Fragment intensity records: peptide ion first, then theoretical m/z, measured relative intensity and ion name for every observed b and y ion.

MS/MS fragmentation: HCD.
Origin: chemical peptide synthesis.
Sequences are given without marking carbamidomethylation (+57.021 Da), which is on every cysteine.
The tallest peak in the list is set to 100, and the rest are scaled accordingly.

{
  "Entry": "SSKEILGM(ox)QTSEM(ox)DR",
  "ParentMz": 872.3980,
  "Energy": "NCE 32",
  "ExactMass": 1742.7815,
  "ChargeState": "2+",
  "data": [[175.071, 2.00, "b2+"], [175.119, 26.00, "y1+"], [303.166, 32.01, "b3+"], [432.209, 100.00, "b4+"], [437.181, 6.00, "y3+"], [545.293, 79.98, "b5+"], [653.256, 6.00, "y5+"], [658.377, 43.99, "b6+"], [754.304, 20.00, "y6+"], [785.366, 24.00, "y13++"], [862.434, 4.00, "b8+"], [882.362, 22.00, "y7+"], [1029.398, 12.00, "y8+"], [1086.419, 89.99, "y9+"], [1199.503, 56.01, "y10+"], [1312.587, 28.00, "y11+"], [1441.630, 20.00, "y12+"]]
}

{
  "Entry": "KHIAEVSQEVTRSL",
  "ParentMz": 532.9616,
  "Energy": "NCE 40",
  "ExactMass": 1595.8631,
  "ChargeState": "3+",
  "data": [[110.071, 42.99, "Imm-H"], [132.102, 31.01, "y1+"], [219.134, 17.00, "y2+"], [266.161, 26.00, "b2+"], [290.166, 8.00, "b5++"], [375.235, 16.00, "y3+"], [379.245, 21.00, "b3+"], [383.216, 8.00, "b7++"], [450.282, 7.00, "b4+"], [476.283, 96.00, "y4+"], [561.301, 11.00, "b10++"], [575.351, 100.00, "y5+"], [579.325, 39.99, "b5+"], [666.362, 8.00, "y12++"], [678.393, 34.01, "b6+"], [704.394, 98.00, "y6+"], [765.425, 12.00, "b7+"], [832.452, 28.00, "y7+"], [919.484, 23.00, "y8+"]]
}

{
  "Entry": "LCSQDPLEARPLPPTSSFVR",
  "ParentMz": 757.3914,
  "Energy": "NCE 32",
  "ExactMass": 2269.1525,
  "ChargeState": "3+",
  "data": [[175.119, 8.00, "y1+"], [274.122, 21.00, "b2+"], [361.154, 3.00, "b3+"], [421.256, 2.00, "y3+"], [445.740, 6.00, "y8++"], [595.320, 2.00, "y5+"], [628.859, 2.00, "y11++"], [664.378, 13.00, "y12++"], [739.377, 3.00, "b13++"], [793.420, 4.00, "y7+"], [833.967, 100.00, "y15++"], [890.473, 8.00, "y8+"], [891.481, 16.00, "y16++"], [925.459, 4.00, "b17++"], [955.510, 10.00, "y17++"], [999.026, 66.99, "y18++"], [1079.042, 9.00, "y19++"], [1100.610, 6.00, "y10+"], [1267.610, 2.00, "b11+"]]
}

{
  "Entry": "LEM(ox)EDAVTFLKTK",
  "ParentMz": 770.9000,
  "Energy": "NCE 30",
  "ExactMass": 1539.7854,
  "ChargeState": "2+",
  "data": [[147.113, 25.00, "y1+"], [243.134, 56.25, "b2+"], [248.160, 50.00, "y2+"], [376.255, 43.75, "y3+"], [390.169, 28.12, "b3+"], [489.340, 15.62, "y4+"], [519.212, 9.38, "b4+"], [634.239, 15.62, "b5+"], [636.408, 18.75, "y5+"], [649.837, 100.00, "y11++"], [697.847, 3.12, "b12++"], [714.358, 28.12, "y12++"], [737.456, 81.25, "y6+"], [804.344, 6.25, "b7+"], [836.524, 46.88, "y7+"], [907.561, 53.12, "y8+"], [1022.588, 59.38, "y9+"], [1151.631, 53.12, "y10+"], [1298.666, 31.25, "y11+"]]
}

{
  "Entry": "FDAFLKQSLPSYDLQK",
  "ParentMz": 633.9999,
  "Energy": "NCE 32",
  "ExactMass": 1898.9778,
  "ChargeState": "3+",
  "data": [[147.113, 13.00, "y1+"], [263.103, 31.01, "b2+"], [275.171, 7.00, "y2+"], [334.140, 22.00, "b3+"], [388.255, 11.00, "y3+"], [425.719, 43.99, "y7++"], [469.243, 3.00, "b8++"], [481.208, 6.00, "b4+"], [482.261, 2.00, "y8++"], [503.282, 11.00, "y4+"], [525.785, 8.00, "b9++"], [594.292, 8.00, "b5+"], [653.854, 5.00, "y11++"], [666.346, 14.00, "y5+"], [710.396, 2.00, "y12++"], [753.378, 27.00, "y6+"], [783.930, 1.00, "y13++"], [819.448, 6.00, "y14++"], [850.446, 100.00, "b7+"], [876.962, 2.00, "y15++"], [877.443, 2.00, "b15++"], [937.478, 18.01, "b8+"], [963.515, 3.00, "y8+"], [1050.562, 8.00, "b9+"], [1178.605, 3.00, "y10+"], [1306.700, 1.00, "y11+"]]
}

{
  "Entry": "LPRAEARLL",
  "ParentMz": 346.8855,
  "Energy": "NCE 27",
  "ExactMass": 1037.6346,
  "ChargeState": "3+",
  "data": [[132.102, 1.00, "y1+"], [397.735, 1.00, "b7++"], [414.756, 3.00, "y7++"], [463.283, 100.00, "y8++"], [472.324, 3.00, "y4+"], [672.404, 3.00, "y6+"]]
}

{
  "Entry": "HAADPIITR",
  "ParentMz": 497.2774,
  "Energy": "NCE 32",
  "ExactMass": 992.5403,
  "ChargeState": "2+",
  "data": [[175.119, 6.00, "y1+"], [209.103, 47.00, "b2+"], [276.167, 1.00, "y2+"], [280.140, 4.00, "b3+"], [395.167, 21.00, "b4+"], [599.388, 100.00, "y5+"], [605.304, 3.00, "b6+"], [714.414, 7.00, "y6+"], [718.388, 1.00, "b7+"], [785.452, 35.01, "y7+"], [856.489, 36.01, "y8+"]]
}

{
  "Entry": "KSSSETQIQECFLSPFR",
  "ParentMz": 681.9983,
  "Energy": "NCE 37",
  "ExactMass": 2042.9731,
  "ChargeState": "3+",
  "data": [[175.119, 32.01, "y1+"], [210.124, 5.00, "y3++"], [216.134, 3.00, "b2+"], [303.166, 3.00, "b3+"], [310.648, 2.00, "b6++"], [322.187, 6.00, "y2+"], [374.677, 3.00, "b7++"], [390.198, 4.00, "b4+"], [419.240, 52.00, "y3+"], [431.219, 1.00, "b8++"], [495.249, 1.00, "b9++"], [506.272, 100.00, "y4+"], [519.241, 21.00, "b5+"], [559.770, 3.00, "b10++"], [592.282, 2.00, "y9++"], [619.356, 74.02, "y5+"], [620.289, 9.00, "b6+"], [713.319, 7.00, "b12++"], [748.347, 64.01, "b7+"], [766.425, 56.01, "y6+"], [861.431, 29.00, "b8+"], [926.455, 54.98, "y7+"], [989.490, 7.00, "b9+"], [1055.498, 50.00, "y8+"], [1118.532, 6.00, "b10+"], [1183.556, 18.01, "y9+"], [1278.563, 2.00, "b11+"], [1296.641, 3.00, "y10+"]]
}

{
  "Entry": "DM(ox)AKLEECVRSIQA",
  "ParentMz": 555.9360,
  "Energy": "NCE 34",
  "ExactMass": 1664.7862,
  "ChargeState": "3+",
  "data": [[218.114, 20.29, "y2+"], [263.070, 82.62, "b2+"], [334.107, 40.58, "b3+"], [352.668, 4.35, "b6++"], [417.189, 7.24, "b7++"], [462.202, 10.14, "b4+"], [574.331, 17.40, "y5+"], [575.286, 15.94, "b5+"], [624.789, 33.33, "b10++"], [666.851, 4.35, "y11++"], [668.305, 100.00, "b11++"], [673.399, 17.40, "y6+"], [702.369, 21.74, "y12++"], [704.328, 18.84, "b6+"], [724.847, 66.65, "b12++"], [788.877, 15.94, "b13++"], [833.430, 13.05, "y7+"], [962.472, 4.35, "y8+"], [993.402, 2.90, "b8+"], [1091.515, 4.35, "y9+"], [1204.599, 1.45, "y10+"]]
}

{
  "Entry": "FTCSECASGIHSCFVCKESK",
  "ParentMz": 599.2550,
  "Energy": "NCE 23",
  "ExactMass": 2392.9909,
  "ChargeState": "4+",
  "data": [[234.145, 7.14, "y2+"], [249.123, 23.80, "b2+"], [409.154, 4.76, "b3+"], [484.564, 4.76, "y12+++"], [590.597, 9.52, "y15+++"], [633.611, 4.76, "y16+++"], [641.289, 7.14, "y10++"], [662.622, 21.42, "y17+++"], [715.966, 100.00, "y18+++"], [720.958, 4.76, "b18+++"], [726.342, 7.14, "y12++"], [749.648, 19.04, "y19+++"], [749.969, 23.80, "b19+++"], [769.858, 14.28, "y13++"], [805.377, 16.66, "y14++"], [885.392, 11.90, "y15++"], [949.913, 4.76, "y16++"], [993.429, 4.76, "y17++"]]
}

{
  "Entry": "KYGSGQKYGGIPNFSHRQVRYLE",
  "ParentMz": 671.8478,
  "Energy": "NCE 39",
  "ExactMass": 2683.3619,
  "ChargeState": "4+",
  "data": [[148.060, 7.02, "y1+"], [261.145, 3.51, "y2+"], [292.166, 8.77, "b2+"], [349.187, 5.26, "b3+"], [493.241, 5.26, "b5+"], [550.802, 7.02, "y8++"], [580.309, 8.77, "y4+"], [594.318, 7.02, "y9++"], [621.299, 21.06, "b6+"], [667.852, 8.77, "y10++"], [679.377, 7.02, "y5+"], [724.873, 15.80, "y11++"], [749.394, 12.29, "b7+"], [750.391, 3.51, "y19+++"], [773.400, 100.00, "y12++"], [807.436, 10.53, "y6+"], [829.942, 7.02, "y13++"], [858.452, 14.04, "y14++"], [886.963, 84.23, "y15++"], [968.495, 63.20, "y16++"], [969.479, 31.60, "b9+"], [1032.542, 15.80, "y17++"]]
}

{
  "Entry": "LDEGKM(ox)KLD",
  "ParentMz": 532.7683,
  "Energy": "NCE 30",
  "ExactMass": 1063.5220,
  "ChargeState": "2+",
  "data": [[134.045, 10.81, "y1+"], [229.118, 83.79, "b2+"], [247.129, 32.42, "y2+"], [354.191, 10.81, "y6++"], [358.161, 18.92, "b3+"], [375.224, 13.51, "y3+"], [409.707, 100.00, "b7++"], [418.713, 81.10, "y7++"], [466.250, 83.79, "b8++"], [476.226, 94.58, "y8++"], [522.259, 18.92, "y4+"], [543.277, 10.81, "b5+"], [650.354, 8.11, "y5+"], [690.313, 8.11, "b6+"], [707.376, 37.84, "y6+"], [818.408, 40.55, "b7+"], [836.418, 35.13, "y7+"], [951.445, 48.66, "y8+"]]
}

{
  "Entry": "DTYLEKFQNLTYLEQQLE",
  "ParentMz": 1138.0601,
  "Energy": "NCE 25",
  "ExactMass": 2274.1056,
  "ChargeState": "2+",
  "data": [[261.145, 12.50, "y2+"], [380.145, 12.50, "b3+"], [389.203, 37.50, "y3+"], [517.262, 37.50, "y4+"], [622.272, 25.00, "b5+"], [646.304, 25.00, "y5+"], [759.388, 25.00, "y6+"], [815.412, 25.00, "b13++"], [897.435, 12.50, "b7+"], [922.452, 25.00, "y7+"], [1007.991, 75.00, "b16++"], [1023.499, 37.50, "y8+"], [1025.494, 50.00, "b8+"], [1064.533, 100.00, "b17++"], [1080.547, 37.50, "y17++"], [1139.537, 25.00, "b9+"], [1252.621, 50.00, "b10+"], [1353.668, 25.00, "b11+"]]
}